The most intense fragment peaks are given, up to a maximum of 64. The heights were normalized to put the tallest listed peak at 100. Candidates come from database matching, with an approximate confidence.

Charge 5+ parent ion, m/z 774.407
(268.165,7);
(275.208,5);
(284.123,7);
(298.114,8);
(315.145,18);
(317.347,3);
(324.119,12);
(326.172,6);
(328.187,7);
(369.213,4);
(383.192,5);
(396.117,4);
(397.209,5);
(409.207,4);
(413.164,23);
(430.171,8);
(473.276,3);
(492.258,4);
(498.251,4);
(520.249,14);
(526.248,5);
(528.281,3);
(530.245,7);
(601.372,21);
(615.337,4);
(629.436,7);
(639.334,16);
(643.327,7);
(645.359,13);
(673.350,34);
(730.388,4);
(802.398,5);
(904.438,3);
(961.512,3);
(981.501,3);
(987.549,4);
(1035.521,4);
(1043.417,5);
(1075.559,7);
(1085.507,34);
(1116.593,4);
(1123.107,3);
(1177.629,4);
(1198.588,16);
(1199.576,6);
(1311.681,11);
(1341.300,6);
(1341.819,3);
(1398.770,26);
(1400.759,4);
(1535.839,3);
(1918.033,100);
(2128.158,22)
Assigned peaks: y2 275.208, y6 629.436, y10 1075.559, y13 1398.770, y14 1535.839, y18 1918.033, y20 2128.158, b6 673.350, b10 1085.507, b11 1198.588, b12 1311.681, y22-NH3++ 1177.629, a6 645.359, LGP internal 268.165, GPE internal 284.123, WQ internal 315.145, DPI internal 326.172, PAVD internal 383.192, LGPE internal 397.209, PAED internal 413.164, WQD internal 430.171, PAVDH internal 520.249, PAEDL internal 526.248, DLLW internal 528.281, PAEDLL internal 639.334
Peptide matches: {"YLGPEIPAEDLLWQDPIPAVDHPLIDESDVAALKK": 0.90}
Modifications: none; Calculated monoisotopic mass: 3866.9982 Da; Matched intensity: 73%; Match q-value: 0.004; From protein: Catalase-peroxidase (katG, A0A2J8CR15); Residues: 437-471; Species: Verticillium dahliae; Precursor neutral mass: 3866.999 Da

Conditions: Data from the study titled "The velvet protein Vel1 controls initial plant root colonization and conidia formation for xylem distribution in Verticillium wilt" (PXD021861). The sample derives from Verticillium dahliae JR2. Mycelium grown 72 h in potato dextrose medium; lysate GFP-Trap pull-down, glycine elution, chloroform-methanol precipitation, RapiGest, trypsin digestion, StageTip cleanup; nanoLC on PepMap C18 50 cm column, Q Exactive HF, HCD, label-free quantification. Sample details: strain: JR2; material: mycelium; medium: potato dextrose medium; time: 72 h growth; extract: GFP-Trap affinity pull-down. The peptides come from proteins digested with trypsin. The mass spectrometer used for acquisition was Q Exactive HF. Fragments with a clear isotope pattern were recalculated as singly charged ions.